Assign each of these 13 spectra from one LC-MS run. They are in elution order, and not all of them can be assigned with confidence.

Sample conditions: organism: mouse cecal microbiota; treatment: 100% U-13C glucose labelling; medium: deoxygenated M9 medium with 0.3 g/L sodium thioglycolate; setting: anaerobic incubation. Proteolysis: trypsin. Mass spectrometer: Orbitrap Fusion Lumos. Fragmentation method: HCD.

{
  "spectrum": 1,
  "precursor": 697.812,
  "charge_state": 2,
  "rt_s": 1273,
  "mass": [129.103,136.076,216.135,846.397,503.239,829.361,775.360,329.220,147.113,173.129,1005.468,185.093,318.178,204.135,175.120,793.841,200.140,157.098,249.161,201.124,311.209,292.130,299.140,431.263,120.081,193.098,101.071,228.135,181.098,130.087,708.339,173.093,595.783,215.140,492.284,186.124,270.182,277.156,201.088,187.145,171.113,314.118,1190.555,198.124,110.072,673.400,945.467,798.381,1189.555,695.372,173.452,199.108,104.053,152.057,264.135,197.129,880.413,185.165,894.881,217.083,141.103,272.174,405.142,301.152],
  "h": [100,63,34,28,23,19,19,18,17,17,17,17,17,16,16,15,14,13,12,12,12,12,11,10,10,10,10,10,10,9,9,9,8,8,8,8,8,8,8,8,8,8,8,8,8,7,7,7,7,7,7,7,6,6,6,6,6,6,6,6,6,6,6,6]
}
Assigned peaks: y1 (147.113), y8 (775.360), y9 (846.397), y10 (945.467), y1-18 (129.103), y1-17 (130.087), y2-18 (200.140), y2-17 (201.124), y9-17 (829.361), internal-VAG (228.135), Y immonium (136.076)
Proposed sequence: N(+0.98)GYNVAGEAENGAK, probability 75%; NGYN(+0.98)VAGEAENGAK, probability 10%; something unlisted, probability 15%
Positional isomers that this scan does not fully resolve.

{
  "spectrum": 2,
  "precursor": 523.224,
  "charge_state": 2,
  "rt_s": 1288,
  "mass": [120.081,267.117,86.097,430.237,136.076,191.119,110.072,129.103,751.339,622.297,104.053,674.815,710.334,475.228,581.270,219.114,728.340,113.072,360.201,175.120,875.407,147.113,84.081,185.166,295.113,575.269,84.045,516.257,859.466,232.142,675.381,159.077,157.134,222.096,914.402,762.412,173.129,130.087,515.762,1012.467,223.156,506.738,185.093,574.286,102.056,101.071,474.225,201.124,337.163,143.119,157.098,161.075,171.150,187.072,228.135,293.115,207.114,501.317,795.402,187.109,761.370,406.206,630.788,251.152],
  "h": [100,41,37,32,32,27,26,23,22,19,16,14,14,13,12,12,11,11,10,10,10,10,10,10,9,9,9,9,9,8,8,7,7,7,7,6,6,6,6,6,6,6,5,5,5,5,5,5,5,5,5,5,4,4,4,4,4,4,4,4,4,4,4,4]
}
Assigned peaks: y1 (175.120), y3 (360.201), y4 (475.228), y5 (622.297), y6 (751.339), y7 (914.402), b2 (295.113), a2 (267.117), E-18 immonium (84.045), Q immonium (101.071), E immonium (102.056), M immonium (104.053), F immonium (120.081), Y immonium (136.076)
Proposed sequence: MYEFN(+0.98)GQR, probability 99%

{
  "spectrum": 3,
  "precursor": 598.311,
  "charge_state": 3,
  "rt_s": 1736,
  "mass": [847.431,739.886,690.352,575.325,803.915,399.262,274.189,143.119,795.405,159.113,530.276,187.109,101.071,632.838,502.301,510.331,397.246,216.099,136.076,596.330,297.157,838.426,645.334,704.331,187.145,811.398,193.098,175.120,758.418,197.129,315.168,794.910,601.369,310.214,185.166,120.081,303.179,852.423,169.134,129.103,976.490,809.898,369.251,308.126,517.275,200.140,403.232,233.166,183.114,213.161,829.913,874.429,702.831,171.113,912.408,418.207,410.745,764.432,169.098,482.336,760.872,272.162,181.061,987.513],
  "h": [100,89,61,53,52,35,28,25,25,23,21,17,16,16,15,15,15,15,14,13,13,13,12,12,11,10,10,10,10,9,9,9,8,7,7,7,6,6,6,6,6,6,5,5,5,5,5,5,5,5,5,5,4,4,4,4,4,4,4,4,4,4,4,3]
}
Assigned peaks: y1 (175.120), y2 (274.189), y3 (403.232), y4 (502.301), y5 (601.369), y6 (764.432), y9^2+ (575.325), y10^2+ (632.838), y11^2+ (690.352), y12^2+ (739.886), y13^2+ (803.915), y14^2+ (847.431), b2 (187.109), b3 (315.168), y13-18^2+ (794.910), y13-17^2+ (795.405), y14-18^2+ (838.426), b2-18 (169.098), b3-18 (297.157), a2 (159.113), internal-SQ (216.099), Q immonium (101.071), Y immonium (136.076)
Proposed sequence: VSQVDDTR(+14.02)NYVVEVR, probability 85%; something unlisted, probability 15%

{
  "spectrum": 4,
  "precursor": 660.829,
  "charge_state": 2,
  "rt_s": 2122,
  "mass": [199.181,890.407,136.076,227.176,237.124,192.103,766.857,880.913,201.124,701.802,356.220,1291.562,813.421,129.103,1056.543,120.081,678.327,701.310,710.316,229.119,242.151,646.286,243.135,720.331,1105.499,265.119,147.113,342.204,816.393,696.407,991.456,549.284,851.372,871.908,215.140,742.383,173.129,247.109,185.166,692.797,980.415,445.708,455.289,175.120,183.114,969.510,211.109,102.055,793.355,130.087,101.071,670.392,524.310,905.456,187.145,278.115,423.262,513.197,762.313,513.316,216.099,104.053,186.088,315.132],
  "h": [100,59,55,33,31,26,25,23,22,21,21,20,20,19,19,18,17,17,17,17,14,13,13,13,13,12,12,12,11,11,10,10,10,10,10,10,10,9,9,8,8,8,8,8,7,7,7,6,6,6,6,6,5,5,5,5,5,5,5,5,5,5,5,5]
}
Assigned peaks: y1 (147.113), y3 (423.262), y4 (524.310), y6 (742.383), y7 (813.421), y9 (969.510), y10 (1056.543), b2 (265.119), y1-18 (129.103), y1-17 (130.087), b2-18 (247.109), a2 (237.124), M immonium (104.053), Y immonium (136.076)
Proposed sequence: YTSGVASMTYLK, probability 95%

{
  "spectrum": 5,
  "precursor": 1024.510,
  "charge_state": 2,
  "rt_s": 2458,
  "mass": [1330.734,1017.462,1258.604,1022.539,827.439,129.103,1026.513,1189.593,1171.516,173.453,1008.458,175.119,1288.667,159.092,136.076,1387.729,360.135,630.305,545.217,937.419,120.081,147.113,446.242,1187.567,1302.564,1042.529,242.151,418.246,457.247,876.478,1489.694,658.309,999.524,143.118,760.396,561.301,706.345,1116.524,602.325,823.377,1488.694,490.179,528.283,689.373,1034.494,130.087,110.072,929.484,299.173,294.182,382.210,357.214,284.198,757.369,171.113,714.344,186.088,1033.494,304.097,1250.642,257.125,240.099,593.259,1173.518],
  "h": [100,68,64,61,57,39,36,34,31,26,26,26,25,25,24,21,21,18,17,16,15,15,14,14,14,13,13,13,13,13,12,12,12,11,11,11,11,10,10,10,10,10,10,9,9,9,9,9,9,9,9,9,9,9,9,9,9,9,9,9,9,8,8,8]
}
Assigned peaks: y1 (147.113), y6 (602.325), y9 (827.439), y11 (1042.529), y12 (1189.593), y13 (1288.667), y14 (1387.729), y1-18 (129.103), y1-17 (130.087), F immonium (120.081)
Proposed sequence: C(+57.02)AEQGIVVFNTPGANANGVK picked at isotope +2, probability 85%; something unlisted, probability 15%
Further peaks fit a co-eluting peptide: LGAFGLTEPGAGTDAQGQQTK, charge 2, m/z 1024.01; its peaks: b2 (171.113), b3 (242.151), b5 (446.242), y5 (561.301), y7 (760.396), y10 (1033.494), y13 (1258.604), y15 (1488.694)

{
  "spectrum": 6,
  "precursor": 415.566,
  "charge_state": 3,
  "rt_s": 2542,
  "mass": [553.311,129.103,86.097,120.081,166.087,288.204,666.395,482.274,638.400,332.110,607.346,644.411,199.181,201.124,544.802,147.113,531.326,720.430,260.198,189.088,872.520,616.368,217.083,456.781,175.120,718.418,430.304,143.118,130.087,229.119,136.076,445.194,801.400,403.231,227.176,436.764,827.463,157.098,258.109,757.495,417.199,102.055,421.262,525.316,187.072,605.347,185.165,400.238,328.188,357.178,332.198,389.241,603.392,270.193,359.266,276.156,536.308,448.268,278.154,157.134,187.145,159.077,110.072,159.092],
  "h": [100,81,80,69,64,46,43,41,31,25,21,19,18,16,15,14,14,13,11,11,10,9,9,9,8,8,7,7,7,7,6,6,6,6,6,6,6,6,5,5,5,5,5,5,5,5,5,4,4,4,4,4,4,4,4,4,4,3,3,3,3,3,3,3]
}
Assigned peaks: y1 (175.120), y2 (288.204), y3 (403.231), y4 (531.326), y5 (644.411), y6 (757.495), y7 (872.520), y7^2+ (436.764), y9^2+ (544.802), b2 (157.098), y2-18 (270.193), a2 (129.103), internal-SED (332.110), internal-SEDI (445.194), L/I immonium (86.097), E immonium (102.055)
Proposed sequence: GVSEDILKDLR, probability 99%

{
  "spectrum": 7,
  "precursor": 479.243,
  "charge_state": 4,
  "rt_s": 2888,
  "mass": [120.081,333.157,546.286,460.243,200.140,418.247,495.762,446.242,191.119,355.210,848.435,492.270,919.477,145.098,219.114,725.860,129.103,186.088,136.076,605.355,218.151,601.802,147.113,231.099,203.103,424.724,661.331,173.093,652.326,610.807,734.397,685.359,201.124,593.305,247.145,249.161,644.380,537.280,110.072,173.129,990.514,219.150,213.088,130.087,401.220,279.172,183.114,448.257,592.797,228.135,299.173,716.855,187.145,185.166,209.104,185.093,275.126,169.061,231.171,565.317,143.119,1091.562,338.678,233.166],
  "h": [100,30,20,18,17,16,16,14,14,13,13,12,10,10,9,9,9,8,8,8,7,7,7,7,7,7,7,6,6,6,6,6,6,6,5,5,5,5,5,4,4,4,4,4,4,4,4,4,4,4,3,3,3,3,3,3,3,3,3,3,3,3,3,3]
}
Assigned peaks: y1 (147.113), y2 (218.151), y3 (355.210), y4 (492.270), y5 (605.355), y6 (734.397), y7 (848.435), y7^2+ (424.724), y8 (919.477), y8^2+ (460.243), y9 (990.514), y9^2+ (495.762), y10 (1091.562), y10^2+ (546.286), y11^2+ (610.807), y12^2+ (661.331), b2 (219.114), b3 (333.157), b4 (446.242), y1-18 (129.103), y1-17 (130.087), y2-18 (200.140), y2-17 (201.124), y10-18^2+ (537.280), y11-18^2+ (601.802), y12-18^2+ (652.326), y13-18^2+ (725.860), a2 (191.119), a4 (418.247), internal-TA-28 (145.098), internal-TA (173.093), internal-AN (186.088), internal-TE-28 (203.103), internal-HA (209.104), internal-TE-18 (213.088), internal-NI (228.135), internal-TE (231.099), internal-HH (275.126), internal-ANI (299.173), H immonium (110.072), F immonium (120.081)
Proposed sequence: FANIFTETAANELHHAK, probability 99%

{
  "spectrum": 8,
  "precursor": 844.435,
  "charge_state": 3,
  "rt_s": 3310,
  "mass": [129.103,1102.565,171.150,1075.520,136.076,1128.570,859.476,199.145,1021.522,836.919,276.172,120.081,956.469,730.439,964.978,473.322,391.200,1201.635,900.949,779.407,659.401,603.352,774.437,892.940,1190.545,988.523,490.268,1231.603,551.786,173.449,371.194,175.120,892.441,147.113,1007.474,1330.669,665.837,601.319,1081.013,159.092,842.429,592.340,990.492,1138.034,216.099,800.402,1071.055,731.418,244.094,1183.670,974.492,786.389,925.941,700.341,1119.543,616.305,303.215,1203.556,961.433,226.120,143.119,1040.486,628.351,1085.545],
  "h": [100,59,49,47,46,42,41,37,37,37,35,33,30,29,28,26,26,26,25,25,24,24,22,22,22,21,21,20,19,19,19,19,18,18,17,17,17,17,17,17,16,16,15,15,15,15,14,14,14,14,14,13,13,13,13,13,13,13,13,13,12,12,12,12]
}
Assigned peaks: y1 (147.113), y2 (303.215), y4 (473.322), y5 (659.401), y6 (730.439), y8 (988.523), y10 (1201.635), y10^2+ (601.319), y14^2+ (779.407), y16^2+ (900.949), y17^2+ (964.978), y18^2+ (1021.522), y19^2+ (1071.055), y20^2+ (1128.570), b2 (276.172), b3 (391.200), b4 (490.268), b5 (603.352), b6 (731.418), b7 (859.476), b8 (974.492), b10 (1102.565), b10^2+ (551.786), b11 (1231.603), b11^2+ (616.305), b12 (1330.669), b12^2+ (665.837), b15^2+ (836.919), y1-18 (129.103), b16-18^2+ (892.441), internal-VV-28 (171.150), internal-VV (199.145), internal-QN(+0.98)-28 (216.099), internal-QN(+0.98) (244.094), F immonium (120.081), W immonium (159.092), b16-18^2+ isotope (892.940)
Proposed sequence: FKDVLQQN(+0.98)GAEVVNEEAWGLRK, probability 99%

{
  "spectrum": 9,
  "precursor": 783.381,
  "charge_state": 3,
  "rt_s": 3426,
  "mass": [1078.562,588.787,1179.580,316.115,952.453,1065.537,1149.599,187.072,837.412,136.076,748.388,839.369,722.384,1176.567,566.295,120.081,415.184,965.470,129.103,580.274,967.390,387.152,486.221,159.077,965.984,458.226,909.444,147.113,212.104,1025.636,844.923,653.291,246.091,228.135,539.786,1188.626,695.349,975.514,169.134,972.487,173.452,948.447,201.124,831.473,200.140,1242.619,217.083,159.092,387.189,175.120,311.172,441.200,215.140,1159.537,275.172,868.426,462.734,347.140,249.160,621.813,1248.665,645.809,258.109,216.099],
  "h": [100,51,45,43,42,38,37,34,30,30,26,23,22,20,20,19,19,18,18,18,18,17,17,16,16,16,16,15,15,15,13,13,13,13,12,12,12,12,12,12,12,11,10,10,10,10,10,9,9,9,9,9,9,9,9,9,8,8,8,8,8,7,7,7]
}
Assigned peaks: y1 (175.120), y9 (972.487), y12 (1242.619), y12^2+ (621.813), y13^2+ (695.349), y16^2+ (844.923), y17^2+ (909.444), y18^2+ (965.984), b2 (246.091), b3 (347.140), F immonium (120.081)
Proposed sequence: MNTALEADIFGNVNSTHVTGTR, probability 90%

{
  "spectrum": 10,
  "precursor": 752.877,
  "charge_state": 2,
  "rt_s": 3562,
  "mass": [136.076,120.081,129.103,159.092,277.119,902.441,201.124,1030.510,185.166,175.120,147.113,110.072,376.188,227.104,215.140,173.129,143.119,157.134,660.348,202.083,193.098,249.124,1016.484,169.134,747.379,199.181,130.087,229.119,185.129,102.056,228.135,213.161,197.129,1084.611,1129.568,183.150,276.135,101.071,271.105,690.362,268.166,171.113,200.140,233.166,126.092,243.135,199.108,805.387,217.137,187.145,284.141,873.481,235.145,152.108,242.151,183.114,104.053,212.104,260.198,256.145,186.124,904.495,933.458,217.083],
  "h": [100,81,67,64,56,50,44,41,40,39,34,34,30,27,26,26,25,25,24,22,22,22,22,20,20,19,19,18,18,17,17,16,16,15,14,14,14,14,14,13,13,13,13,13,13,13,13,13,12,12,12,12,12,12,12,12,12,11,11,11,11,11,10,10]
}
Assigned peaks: y1 (175.120), y5 (690.362), y6 (805.387), y7 (902.441), y8 (1016.484), y9 (1129.568), b2 (277.119), b3 (376.188), a2 (249.124), E immonium (102.056), F immonium (120.081)
Proposed sequence: FEVLNPDLEIC(+57.02)R, probability 99%

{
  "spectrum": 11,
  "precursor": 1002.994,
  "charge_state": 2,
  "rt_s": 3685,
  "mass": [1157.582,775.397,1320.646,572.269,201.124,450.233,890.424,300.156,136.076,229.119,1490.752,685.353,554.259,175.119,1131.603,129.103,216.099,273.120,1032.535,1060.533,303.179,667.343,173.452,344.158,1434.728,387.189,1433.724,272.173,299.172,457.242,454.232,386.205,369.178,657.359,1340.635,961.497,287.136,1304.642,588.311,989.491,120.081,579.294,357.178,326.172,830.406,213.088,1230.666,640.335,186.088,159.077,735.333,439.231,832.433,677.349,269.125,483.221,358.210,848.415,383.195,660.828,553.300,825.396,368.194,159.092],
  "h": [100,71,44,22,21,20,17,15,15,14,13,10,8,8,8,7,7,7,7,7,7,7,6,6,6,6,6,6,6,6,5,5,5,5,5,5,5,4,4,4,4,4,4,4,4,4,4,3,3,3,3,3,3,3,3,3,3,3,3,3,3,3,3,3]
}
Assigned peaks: y1 (175.119), y2 (303.179), y5 (588.311), y7 (832.433), y11 (1304.642), b3 (216.099), b4 (273.120), b7 (572.269), b7-18 (554.259)
Proposed sequence: GASGQ(+0.98)AVQNMNIMLGLDQR picked at isotope +1, probability 30%; GASGQAVQNMNIMLGLDQR picked at isotope +2, probability 20%; something unlisted, probability 50%
The 1 Da shift has two readings: isotope or deamidation.

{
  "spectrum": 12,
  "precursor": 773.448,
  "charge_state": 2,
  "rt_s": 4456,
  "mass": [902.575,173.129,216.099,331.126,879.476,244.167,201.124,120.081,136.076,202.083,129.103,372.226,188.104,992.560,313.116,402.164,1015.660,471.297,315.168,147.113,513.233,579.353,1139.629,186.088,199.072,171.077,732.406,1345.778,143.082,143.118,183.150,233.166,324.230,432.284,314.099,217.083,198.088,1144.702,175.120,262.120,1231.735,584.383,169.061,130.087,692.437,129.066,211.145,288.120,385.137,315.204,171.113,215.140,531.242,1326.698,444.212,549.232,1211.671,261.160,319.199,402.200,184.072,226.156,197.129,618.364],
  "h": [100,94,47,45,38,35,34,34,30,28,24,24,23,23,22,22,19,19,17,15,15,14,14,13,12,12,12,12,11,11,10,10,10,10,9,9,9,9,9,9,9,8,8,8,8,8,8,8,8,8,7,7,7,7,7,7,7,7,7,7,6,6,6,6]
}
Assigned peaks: no ion series assigned
Proposed sequence: no peptide assigned

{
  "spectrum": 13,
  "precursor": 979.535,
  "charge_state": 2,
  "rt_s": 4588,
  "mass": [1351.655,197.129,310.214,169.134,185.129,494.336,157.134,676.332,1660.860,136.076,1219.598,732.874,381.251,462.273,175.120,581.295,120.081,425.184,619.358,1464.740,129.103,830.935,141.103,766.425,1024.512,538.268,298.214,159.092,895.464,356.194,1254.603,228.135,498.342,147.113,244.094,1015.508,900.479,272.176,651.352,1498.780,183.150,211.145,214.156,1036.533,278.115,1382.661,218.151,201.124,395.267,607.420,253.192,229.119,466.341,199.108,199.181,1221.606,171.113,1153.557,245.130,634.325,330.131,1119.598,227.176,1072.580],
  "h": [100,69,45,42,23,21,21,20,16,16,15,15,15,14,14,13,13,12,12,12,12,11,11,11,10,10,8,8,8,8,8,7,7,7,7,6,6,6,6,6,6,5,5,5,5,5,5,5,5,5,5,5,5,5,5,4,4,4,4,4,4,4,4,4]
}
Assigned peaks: y1 (175.120), y5 (619.358), y6 (766.425), y7 (895.464), y8 (1024.512), y10 (1254.603), y11 (1351.655), y11^2+ (676.332), y12 (1464.740), y12^2+ (732.874), y14 (1660.860), y14^2+ (830.935), b2 (185.129), b3 (298.214), b4 (395.267), b5 (494.336), b6 (607.420), a2 (157.134), a5 (466.341), internal-PV-28 (169.134), internal-IP-28 (183.150), internal-PV (197.129), internal-LI-28 (199.181), internal-IP (211.145), internal-LI (227.176), internal-FP (245.130), internal-IPV (310.214), F immonium (120.081), Y immonium (136.076)
Proposed sequence: ALIPVLPSE(+14.02)EEFPYAIR, probability 65%; something unlisted, probability 35%